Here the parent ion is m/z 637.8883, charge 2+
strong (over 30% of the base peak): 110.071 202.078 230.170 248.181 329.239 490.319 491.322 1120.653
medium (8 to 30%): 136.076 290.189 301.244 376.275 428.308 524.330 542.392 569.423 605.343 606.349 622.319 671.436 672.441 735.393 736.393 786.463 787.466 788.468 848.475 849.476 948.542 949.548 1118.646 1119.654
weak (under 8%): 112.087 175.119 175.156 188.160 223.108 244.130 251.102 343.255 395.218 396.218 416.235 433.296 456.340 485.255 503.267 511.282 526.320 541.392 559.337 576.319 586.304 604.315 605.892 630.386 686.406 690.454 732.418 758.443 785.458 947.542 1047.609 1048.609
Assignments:
376.275 y1 +K[TMT6plex]
433.296 y2 +G
490.319 y3 +G
605.343 y4 +N[Deamidated]
329.239 b1 +[TMT6plex]-V
428.308 b2 +V
541.392 b3 +L
785.458 b5 +EN[Deamidated]
301.244 a1
230.170 intact tag
Rank 1: [TMT6plex]-VVLEN[Deamidated]GGK[TMT6plex]
Estimated confidence: 0.99
Alternative assignments: nothing close
Molecular formula: C51[13C]8H101N11[15N]2O17; Precursor mass error: -2.1 ppm; Explained intensity: 27%; Bond coverage: 7 of 7; Neutral mass: 1273.762 Da

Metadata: Organism of origin: Chryseobacterium sp. P567. Sample conditions: strain: WX1; material: cells; time: 24 h; medium: doxycycline degradation medium. The digest was prepared with trypsin. Acquired on Orbitrap Exploris 480 with HCD.